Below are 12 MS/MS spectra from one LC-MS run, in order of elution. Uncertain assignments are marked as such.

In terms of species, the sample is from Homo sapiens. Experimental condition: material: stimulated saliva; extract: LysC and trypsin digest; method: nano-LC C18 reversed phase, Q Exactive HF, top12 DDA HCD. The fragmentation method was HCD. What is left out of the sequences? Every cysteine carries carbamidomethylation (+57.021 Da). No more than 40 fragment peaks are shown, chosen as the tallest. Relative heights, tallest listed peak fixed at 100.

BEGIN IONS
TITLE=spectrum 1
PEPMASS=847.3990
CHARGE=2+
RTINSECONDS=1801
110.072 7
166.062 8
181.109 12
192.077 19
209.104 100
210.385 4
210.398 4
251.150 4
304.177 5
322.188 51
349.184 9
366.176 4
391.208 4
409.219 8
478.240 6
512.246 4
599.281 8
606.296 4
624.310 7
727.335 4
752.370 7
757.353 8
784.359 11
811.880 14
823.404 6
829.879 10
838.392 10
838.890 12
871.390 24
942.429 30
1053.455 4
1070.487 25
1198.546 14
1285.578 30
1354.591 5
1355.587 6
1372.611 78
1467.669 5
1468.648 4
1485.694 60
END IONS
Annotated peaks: 349.184 -> y3 | 512.246 -> y4 | 599.281 -> y5 | 727.335 -> y6 | 784.359 -> y7 | 871.390 -> y8 | 942.429 -> y9 | 1070.487 -> y10 | 1198.546 -> y11 | 1285.578 -> y12 | 1372.611 -> y13 | 1485.694 -> y14 | 811.880 -> y15^2 | 209.104 -> b2 | 322.188 -> b3 | 409.219 -> b4 | 624.310 -> b6 | 752.370 -> b7 | 823.404 -> b8 | 1053.455 -> y10-NH3 | 1354.591 -> y13-H2O | 1355.587 -> y13-NH3 | 304.177 -> b3-H2O | 391.208 -> b4-H2O | 478.240 -> b5-H2O | 606.296 -> b6-H2O | 181.109 -> a2 | 838.392 -> p-H2O^2 | 838.890 -> p-NH3^2 | 251.150 -> internal-HL | 110.072 -> imm(H)
Candidate sequences: {"AHLSSQQASGQSYSSR": 0.99}

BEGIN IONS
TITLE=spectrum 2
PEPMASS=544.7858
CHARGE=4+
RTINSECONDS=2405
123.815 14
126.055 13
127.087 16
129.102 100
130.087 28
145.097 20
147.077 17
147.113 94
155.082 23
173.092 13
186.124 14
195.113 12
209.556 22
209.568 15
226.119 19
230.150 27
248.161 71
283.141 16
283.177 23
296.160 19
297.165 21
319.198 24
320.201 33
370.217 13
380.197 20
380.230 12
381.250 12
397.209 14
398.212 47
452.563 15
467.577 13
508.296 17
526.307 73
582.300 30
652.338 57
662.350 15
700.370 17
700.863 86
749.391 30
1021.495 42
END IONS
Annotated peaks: 147.113 -> y1 | 1021.495 -> y10 | 652.338 -> y13^2 | 700.863 -> y14^2 | 467.577 -> y14^3 | 749.391 -> y15^2 | 582.300 -> b6 | 129.102 -> y1-H2O | 130.087 -> y1-NH3 | 283.141 -> b3-NH3 | 380.197 -> b4-NH3 | 283.177 -> internal-PGK | 380.230 -> internal-PPGK
Candidate sequences: {"GNKPQGPPPPGKPQ(deam)GPPPQGDK": 0.65, "GNKPQGPPPPGKPQGPPPQ(deam)GDK": 0.20}

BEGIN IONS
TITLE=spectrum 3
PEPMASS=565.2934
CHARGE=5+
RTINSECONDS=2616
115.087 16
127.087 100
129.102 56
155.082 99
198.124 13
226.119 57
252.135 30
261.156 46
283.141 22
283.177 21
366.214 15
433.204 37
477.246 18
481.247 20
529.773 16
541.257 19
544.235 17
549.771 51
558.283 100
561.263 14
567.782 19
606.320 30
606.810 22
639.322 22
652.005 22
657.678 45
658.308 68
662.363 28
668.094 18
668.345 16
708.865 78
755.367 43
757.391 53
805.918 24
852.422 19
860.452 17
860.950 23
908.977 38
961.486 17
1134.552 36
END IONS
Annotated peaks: 261.156 -> y2 | 433.204 -> y4 | 561.263 -> y5 | 755.367 -> y7 | 852.422 -> y8 | 1134.552 -> y11 | 567.782 -> y11^2 | 708.865 -> y14^2 | 757.391 -> y15^2 | 805.918 -> y16^2 | 155.082 -> b2 | 252.135 -> b3 | 477.246 -> b5 | 529.773 -> b11^2 | 558.283 -> b12^2 | 606.810 -> b13^2 | 657.678 -> b21^3 | 129.102 -> y1-H2O | 544.235 -> y5-NH3 | 549.771 -> b12-NH3^2 | 127.087 -> a2 | 198.124 -> internal-PQ-CO | 226.119 -> internal-PQ | 283.141 -> internal-PQG | 283.177 -> internal-PGK
Candidate sequences: {"GPPPQGGNKPQGPPPPGKPQGPPPQGDNK": 0.98}

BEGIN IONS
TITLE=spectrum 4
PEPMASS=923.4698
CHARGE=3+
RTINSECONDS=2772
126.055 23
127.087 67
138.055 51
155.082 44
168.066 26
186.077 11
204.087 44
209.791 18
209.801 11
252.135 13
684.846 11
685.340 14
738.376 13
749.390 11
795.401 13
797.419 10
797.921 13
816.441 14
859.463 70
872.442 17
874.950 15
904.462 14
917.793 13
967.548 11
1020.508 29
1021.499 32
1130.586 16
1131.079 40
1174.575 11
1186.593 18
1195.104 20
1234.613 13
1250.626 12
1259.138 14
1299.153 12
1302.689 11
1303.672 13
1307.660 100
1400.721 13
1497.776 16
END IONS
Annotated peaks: 738.376 -> y7 | 795.401 -> y8 | 1021.499 -> y10 | 1303.672 -> y13 | 1400.721 -> y14 | 1497.776 -> y15 | 749.390 -> y15^2 | 797.921 -> y16^2 | 1131.079 -> y23^2 | 1195.104 -> y24^2 | 1259.138 -> y25^2 | 1307.660 -> y26^2 | 904.462 -> y27^3 | 155.082 -> b2 | 252.135 -> b3 | 1174.575 -> b12 | 684.846 -> b14^2 | 1186.593 -> y24-NH3^2 | 1250.626 -> y25-NH3^2 | 1299.153 -> y26-NH3^2 | 127.087 -> a2 | 917.793 -> p-NH3^3
Candidate sequences: {"GPPQQGGNRPQGPPPPGKPQ(deam)GPPPQGDK": 0.90}

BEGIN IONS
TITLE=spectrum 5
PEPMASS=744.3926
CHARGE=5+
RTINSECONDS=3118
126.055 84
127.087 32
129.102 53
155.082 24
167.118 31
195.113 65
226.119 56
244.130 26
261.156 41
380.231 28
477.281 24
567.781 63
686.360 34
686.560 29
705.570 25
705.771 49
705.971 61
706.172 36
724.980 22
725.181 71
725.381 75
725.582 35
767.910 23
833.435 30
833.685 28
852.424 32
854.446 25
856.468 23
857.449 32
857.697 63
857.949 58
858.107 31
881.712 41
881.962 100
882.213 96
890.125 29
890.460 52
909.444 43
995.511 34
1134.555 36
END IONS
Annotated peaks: 261.156 -> y2 | 852.424 -> y8 | 909.444 -> y9 | 1134.555 -> y11 | 567.781 -> y11^2 | 854.446 -> y17^2 | 995.511 -> y20^2 | 890.125 -> y27^3 | 705.570 -> y36^5 | 724.980 -> y37^5 | 195.113 -> b2 | 129.102 -> y1-H2O | 244.130 -> y2-NH3 | 167.118 -> a2 | 380.231 -> internal-PPGK | 477.281 -> internal-PPPGK | 705.771 -> y36^5 isotope | 705.971 -> y36^5 2nd isotope | 706.172 -> y36^5 3rd isotope | 725.181 -> y37^5 isotope | 725.381 -> y37^5 2nd isotope | 725.582 -> y37^5 3rd isotope | 890.460 -> y27^3 isotope
Candidate sequences: {"PPPPPGKPQGPPPQGGNKPQGPPPPGKPQGPPPQGDNK": 0.60}

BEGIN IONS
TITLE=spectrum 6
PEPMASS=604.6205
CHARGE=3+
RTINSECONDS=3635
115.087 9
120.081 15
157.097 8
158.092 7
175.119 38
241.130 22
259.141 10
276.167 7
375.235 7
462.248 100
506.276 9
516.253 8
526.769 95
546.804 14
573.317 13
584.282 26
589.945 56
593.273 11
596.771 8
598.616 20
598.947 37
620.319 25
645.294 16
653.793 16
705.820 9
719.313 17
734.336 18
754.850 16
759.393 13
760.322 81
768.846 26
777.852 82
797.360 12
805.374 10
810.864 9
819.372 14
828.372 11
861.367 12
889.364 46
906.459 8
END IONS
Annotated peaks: 175.119 -> y1 | 276.167 -> y2 | 375.235 -> y3 | 506.276 -> y4 | 620.319 -> y5 | 462.248 -> y7^2 | 526.769 -> y8^2 | 584.282 -> y9^2 | 705.820 -> y11^2 | 734.336 -> y12^2 | 777.852 -> y13^2 | 516.253 -> b5 | 645.294 -> b6 | 760.322 -> b7 | 889.364 -> b8 | 596.771 -> b10^2 | 653.793 -> b11^2 | 719.313 -> b12^2 | 768.846 -> b13^2 | 819.372 -> b14^2 | 158.092 -> y1-NH3 | 259.141 -> y2-NH3 | 759.393 -> y6-NH3 | 906.459 -> y7-NH3 | 241.130 -> b2-NH3 | 810.864 -> b14-NH3^2 | 861.367 -> a8 | 598.616 -> p-H2O^3 | 598.947 -> p-NH3^3 | 120.081 -> imm(F)
Candidate sequences: {"TRSGNEDEFRNMVTR": 0.99}

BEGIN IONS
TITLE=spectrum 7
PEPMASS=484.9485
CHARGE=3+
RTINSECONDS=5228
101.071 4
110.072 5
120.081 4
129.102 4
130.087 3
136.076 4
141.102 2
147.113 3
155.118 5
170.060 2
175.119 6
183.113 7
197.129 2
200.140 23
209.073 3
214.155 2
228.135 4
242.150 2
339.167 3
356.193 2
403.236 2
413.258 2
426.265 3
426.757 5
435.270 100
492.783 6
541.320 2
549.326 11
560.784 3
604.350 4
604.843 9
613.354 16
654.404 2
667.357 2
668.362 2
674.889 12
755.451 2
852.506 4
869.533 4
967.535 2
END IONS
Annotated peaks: 175.119 -> y1 | 869.533 -> y7 | 435.270 -> y7^2 | 492.783 -> y8^2 | 549.326 -> y9^2 | 613.354 -> y10^2 | 228.135 -> b2 | 356.193 -> b3 | 413.258 -> y3-NH3 | 541.320 -> y4-NH3 | 654.404 -> y5-NH3 | 755.451 -> y6-NH3 | 852.506 -> y7-NH3 | 426.265 -> y7-H2O^2 | 426.757 -> y7-NH3^2 | 967.535 -> y8-NH3 | 604.350 -> y10-H2O^2 | 604.843 -> y10-NH3^2 | 339.167 -> b3-NH3 | 200.140 -> a2 | 214.155 -> internal-LQ-CO | 242.150 -> internal-LQ | 101.071 -> imm(Q)
Candidate sequences: {"NLQIDPTIQRVR": 0.90}

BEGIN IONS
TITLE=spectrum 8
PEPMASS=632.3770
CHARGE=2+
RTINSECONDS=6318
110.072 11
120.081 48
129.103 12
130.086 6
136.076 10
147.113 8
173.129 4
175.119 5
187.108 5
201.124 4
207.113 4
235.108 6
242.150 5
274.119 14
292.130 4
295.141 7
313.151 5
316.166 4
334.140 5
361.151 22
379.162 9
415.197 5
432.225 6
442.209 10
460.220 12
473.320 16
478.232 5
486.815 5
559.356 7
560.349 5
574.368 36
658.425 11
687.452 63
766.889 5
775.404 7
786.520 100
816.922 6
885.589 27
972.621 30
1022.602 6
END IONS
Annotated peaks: 147.113 -> y1 | 473.320 -> y4 | 574.368 -> y5 | 687.452 -> y6 | 786.520 -> y7 | 885.589 -> y8 | 972.621 -> y9 | 486.815 -> y9^2 | 560.349 -> y10^2 | 292.130 -> b3 | 379.162 -> b4 | 478.232 -> b5 | 129.103 -> y1-H2O | 130.086 -> y1-NH3 | 274.119 -> b3-H2O | 361.151 -> b4-H2O | 460.220 -> b5-H2O | 187.108 -> internal-SV | 207.113 -> internal-SF-CO | 235.108 -> internal-SF | 120.081 -> imm(F)
Candidate sequences: {"GSFSVVITGLRK": 0.99}

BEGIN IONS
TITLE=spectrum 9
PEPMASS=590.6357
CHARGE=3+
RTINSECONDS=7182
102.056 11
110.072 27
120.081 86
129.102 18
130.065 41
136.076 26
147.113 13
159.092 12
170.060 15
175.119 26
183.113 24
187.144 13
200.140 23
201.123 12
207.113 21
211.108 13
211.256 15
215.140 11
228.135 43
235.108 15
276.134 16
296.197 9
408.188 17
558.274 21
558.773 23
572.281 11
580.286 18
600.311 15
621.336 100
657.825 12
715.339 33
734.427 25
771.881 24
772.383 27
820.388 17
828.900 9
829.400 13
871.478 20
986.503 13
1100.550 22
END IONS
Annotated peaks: 175.119 -> y1 | 621.336 -> y5 | 734.427 -> y6 | 871.478 -> y7 | 986.503 -> y8 | 1100.550 -> y9 | 600.311 -> y10^2 | 657.825 -> y11^2 | 715.339 -> y12^2 | 771.881 -> y13^2 | 828.900 -> y14^2 | 228.135 -> b2 | 820.388 -> y14-NH3^2 | 211.108 -> b2-NH3 | 200.140 -> a2 | 110.072 -> imm(H) | 120.081 -> imm(F) | 772.383 -> y13^2 isotope | 829.400 -> y14^2 isotope
Candidate sequences: {"INIDDVNDHLPTFTR": 0.99}

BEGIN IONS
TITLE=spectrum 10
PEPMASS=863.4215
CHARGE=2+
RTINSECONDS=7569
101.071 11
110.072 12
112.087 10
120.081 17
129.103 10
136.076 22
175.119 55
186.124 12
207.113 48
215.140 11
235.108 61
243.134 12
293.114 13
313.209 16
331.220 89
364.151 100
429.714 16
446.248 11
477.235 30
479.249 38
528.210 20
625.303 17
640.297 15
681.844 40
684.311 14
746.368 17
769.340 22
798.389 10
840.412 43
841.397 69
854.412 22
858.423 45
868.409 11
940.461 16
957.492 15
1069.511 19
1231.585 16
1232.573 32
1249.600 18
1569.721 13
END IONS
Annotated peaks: 175.119 -> y1 | 331.220 -> y2 | 446.248 -> y3 | 858.423 -> y6 | 429.714 -> y6^2 | 957.492 -> y7 | 479.249 -> y7^2 | 1249.600 -> y9 | 625.303 -> y9^2 | 681.844 -> y10^2 | 746.368 -> y11^2 | 235.108 -> b2 | 364.151 -> b3 | 477.235 -> b4 | 640.297 -> b5 | 769.340 -> b6 | 868.409 -> b7 | 313.209 -> y2-H2O | 840.412 -> y6-H2O | 841.397 -> y6-NH3 | 940.461 -> y7-NH3 | 1069.511 -> y8-NH3 | 1231.585 -> y9-H2O | 1232.573 -> y9-NH3 | 207.113 -> a2 | 854.412 -> p-H2O^2 | 215.140 -> internal-EI-CO | 243.134 -> internal-EI | 293.114 -> internal-YE | 528.210 -> internal-PWEN(deam) | 684.311 -> internal-PWEN(deam)R | 112.087 -> imm(R-NH3) | 120.081 -> imm(F) | 136.076 -> imm(Y)
Candidate sequences: {"SFEIYEVPWEN(deam)RR": 0.99}

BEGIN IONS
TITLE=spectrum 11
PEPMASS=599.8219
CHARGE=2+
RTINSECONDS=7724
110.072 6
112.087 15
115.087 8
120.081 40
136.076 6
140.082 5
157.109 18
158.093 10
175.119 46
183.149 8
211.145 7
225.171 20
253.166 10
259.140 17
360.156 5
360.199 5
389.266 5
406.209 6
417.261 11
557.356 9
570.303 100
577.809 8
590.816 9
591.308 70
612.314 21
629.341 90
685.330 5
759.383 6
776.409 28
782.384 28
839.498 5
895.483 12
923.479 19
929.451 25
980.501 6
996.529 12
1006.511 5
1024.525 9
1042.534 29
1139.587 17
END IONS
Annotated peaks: 175.119 -> y1 | 570.303 -> y4 | 685.330 -> y5 | 782.384 -> y6 | 929.451 -> y7 | 1042.534 -> y8 | 417.261 -> b3 | 629.341 -> b5 | 776.409 -> b6 | 923.479 -> b7 | 1024.525 -> b8 | 157.109 -> y1-H2O | 158.093 -> y1-NH3 | 259.140 -> y2-NH3 | 406.209 -> y3-NH3 | 253.166 -> b2-NH3 | 612.314 -> b5-NH3 | 759.383 -> b6-NH3 | 1006.511 -> b8-H2O | 389.266 -> a3 | 895.483 -> a7 | 996.529 -> a8 | 590.816 -> p-H2O^2 | 591.308 -> p-NH3^2 | 360.156 -> internal-FPD | 112.087 -> imm(R-NH3) | 120.081 -> imm(F)
Candidate sequences: {"RLFPDFFTR": 0.99}

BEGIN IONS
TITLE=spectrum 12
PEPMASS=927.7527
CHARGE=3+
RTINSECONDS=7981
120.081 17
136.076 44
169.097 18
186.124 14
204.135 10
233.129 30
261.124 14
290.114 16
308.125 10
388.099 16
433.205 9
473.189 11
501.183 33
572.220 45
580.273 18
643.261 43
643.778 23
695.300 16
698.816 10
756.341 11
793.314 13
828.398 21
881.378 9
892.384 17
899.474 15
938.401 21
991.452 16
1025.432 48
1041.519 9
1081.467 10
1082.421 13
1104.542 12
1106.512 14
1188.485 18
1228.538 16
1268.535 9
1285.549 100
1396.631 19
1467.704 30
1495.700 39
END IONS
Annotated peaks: 204.135 -> y2 | 433.205 -> y4 | 580.273 -> y5 | 695.300 -> y6 | 881.378 -> y7 | 938.401 -> y8 | 1025.432 -> y9 | 1188.485 -> y10 | 1285.549 -> y11 | 1106.512 -> y20^2 | 308.125 -> b3 | 1081.467 -> b10 | 1228.538 -> b11 | 1396.631 -> b13 | 698.816 -> b13^2 | 1495.700 -> b14 | 186.124 -> y2-H2O | 1268.535 -> y11-NH3 | 290.114 -> b3-H2O | 793.314 -> b8-NH3 | 1467.704 -> a14 | 169.097 -> internal-PA | 233.129 -> internal-PY-CO | 261.124 -> internal-PY | 120.081 -> imm(F) | 136.076 -> imm(Y)
Candidate sequences: {"GSYFNPGSRDFPAVPYSGWDFNDGK picked at isotope +1": 0.90}